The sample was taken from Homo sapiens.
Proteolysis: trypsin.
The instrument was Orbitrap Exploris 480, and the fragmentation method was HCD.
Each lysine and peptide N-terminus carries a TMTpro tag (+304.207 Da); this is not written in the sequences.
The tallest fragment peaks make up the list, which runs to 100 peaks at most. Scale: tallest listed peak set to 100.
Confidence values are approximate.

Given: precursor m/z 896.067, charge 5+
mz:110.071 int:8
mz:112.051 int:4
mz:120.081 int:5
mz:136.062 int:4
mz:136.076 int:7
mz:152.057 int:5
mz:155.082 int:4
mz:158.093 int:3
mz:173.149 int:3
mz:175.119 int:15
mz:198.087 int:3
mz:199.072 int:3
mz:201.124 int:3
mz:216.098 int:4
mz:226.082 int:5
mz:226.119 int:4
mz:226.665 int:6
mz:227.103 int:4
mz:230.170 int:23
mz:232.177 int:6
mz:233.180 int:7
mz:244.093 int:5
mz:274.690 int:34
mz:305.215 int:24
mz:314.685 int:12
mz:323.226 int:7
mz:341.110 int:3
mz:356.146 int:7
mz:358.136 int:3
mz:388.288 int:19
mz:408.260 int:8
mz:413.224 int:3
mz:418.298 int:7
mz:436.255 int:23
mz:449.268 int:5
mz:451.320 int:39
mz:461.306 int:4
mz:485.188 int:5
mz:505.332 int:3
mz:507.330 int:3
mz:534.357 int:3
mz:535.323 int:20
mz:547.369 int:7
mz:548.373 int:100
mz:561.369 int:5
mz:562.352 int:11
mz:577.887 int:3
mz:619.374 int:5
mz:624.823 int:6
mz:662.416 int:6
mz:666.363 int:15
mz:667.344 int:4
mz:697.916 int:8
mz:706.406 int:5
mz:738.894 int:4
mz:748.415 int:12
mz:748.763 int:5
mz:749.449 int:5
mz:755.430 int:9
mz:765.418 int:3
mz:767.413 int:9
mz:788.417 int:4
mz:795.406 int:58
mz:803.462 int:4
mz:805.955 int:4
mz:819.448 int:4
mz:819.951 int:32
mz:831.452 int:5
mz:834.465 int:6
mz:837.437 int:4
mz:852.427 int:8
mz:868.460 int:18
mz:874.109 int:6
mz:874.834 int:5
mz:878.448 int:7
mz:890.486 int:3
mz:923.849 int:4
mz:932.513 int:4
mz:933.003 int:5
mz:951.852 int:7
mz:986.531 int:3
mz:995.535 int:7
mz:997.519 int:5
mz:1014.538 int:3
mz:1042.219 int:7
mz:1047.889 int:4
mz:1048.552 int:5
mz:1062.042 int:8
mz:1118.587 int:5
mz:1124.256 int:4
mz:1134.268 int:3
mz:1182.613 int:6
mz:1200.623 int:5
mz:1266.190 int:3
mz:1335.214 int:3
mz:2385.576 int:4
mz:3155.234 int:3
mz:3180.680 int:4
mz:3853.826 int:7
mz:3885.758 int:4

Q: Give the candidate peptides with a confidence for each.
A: GSLGSQGAKDEPEEELQKGMGTVEGGDQSNPK
Estimated probability: 99%

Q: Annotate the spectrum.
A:
548.373  y2
451.320  y1
274.690  y2²⁺
819.951  b11²⁺
305.215  cleaved tag
748.415  internal AKDE
562.352  b3
755.430  b10²⁺
697.916  b9²⁺
1062.042  b15²⁺
995.535  b20³⁺
356.146  internal EPE
951.852  b19³⁺
662.416  y3
834.465  b6
1182.613  b17²⁺
1118.587  b16²⁺
619.374  b4
1048.552  y15-NH3²⁺
561.369  internal GAK
706.406  b5
485.188  internal EPEE
244.093  internal EGG
449.268  b2
749.449  y4
1200.623  b27³⁺
997.519  b14²⁺
933.003  b13²⁺
226.082  internal EGG-H2O
1124.256  b24³⁺
358.136  internal GGDQ
1014.538  b21³⁺
534.357  a3